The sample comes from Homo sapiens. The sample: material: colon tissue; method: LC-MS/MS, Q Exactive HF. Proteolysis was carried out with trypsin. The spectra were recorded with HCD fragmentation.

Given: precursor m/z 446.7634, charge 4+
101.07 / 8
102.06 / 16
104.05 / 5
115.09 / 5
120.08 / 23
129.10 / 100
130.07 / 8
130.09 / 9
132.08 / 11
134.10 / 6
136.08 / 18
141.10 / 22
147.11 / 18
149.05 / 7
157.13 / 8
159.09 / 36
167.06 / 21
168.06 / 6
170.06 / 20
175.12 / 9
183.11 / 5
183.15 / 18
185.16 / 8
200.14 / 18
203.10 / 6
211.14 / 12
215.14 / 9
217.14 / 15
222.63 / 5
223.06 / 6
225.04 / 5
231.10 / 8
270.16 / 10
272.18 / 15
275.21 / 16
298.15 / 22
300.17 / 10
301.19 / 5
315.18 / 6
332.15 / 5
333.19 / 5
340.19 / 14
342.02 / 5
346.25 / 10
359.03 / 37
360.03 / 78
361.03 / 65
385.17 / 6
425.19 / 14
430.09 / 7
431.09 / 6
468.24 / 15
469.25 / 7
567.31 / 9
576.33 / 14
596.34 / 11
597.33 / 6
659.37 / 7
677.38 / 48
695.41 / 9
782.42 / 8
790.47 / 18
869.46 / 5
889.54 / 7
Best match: IWKPLEQVITETAKK
Chance of being right: 0.99
Other possibilities: none in contention
Chemical formula: C83H138N20O23 | Monoisotopic mass: 1783.0244 Da | Error: +0.1 ppm | Share of listed intensity explained: 38% | Bonds covered: 8 of 14 | Protein match: DnaJ homolog subfamily C member 15 (DNAJC15, Q9Y5T4) | Protein positions: 60-74 | Taxon: Homo sapiens | Neutral mass: 1783.024 Da | Residues the ladder does not order: I1-W2, K3-Q7, E11-T12
What each peak is:
Imm-Q	101.07
Imm-E	102.06
y1-H2O	129.10
y1-NH3	130.09
y1	147.11
Imm-W	159.09
a2	272.18
y2	275.21
b2	300.17
int. TAK	301.19
int. TET	332.15
int. PLE	340.19
y3	346.25
y5	576.33
b10-NH3(2+)	596.34
y6-H2O	659.37
y6	677.38
y7	790.47
y8	889.54